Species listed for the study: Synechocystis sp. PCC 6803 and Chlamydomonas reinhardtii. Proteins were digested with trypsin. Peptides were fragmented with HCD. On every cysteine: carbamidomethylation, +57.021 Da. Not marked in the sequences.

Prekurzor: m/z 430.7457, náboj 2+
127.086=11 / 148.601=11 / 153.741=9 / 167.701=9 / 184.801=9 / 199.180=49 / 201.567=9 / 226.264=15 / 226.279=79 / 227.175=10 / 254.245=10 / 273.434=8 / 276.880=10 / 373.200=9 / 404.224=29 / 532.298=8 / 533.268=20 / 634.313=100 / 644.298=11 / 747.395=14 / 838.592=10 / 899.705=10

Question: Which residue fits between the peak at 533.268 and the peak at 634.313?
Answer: A gap of 101.045 fits threonine (T), residue mass 101.048.

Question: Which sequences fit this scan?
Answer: LLTEAGTR (prob. 99%)

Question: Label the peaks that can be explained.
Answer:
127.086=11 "?" / 148.601=11 "?" / 153.741=9 "?" / 167.701=9 "?" / 184.801=9 "?" / 199.180=49 "a2" / 201.567=9 "?" / 226.264=15 "?" / 226.279=79 "?" / 227.175=10 "b2" / 254.245=10 "?" / 273.434=8 "?" / 276.880=10 "?" / 373.200=9 "?" / 404.224=29 "y4" / 532.298=8 "?" / 533.268=20 "y5" / 634.313=100 "y6" / 644.298=11 "?" / 747.395=14 "y7" / 838.592=10 "?" / 899.705=10 "?"

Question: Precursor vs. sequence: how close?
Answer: The calculated m/z is 430.7454, so the error is +0.6 ppm.

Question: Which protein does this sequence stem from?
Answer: Actin-related protein (ACT2, O24426, Chlamydomonas reinhardtii), residues 196 to 203.

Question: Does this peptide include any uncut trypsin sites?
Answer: Missed sites: 0.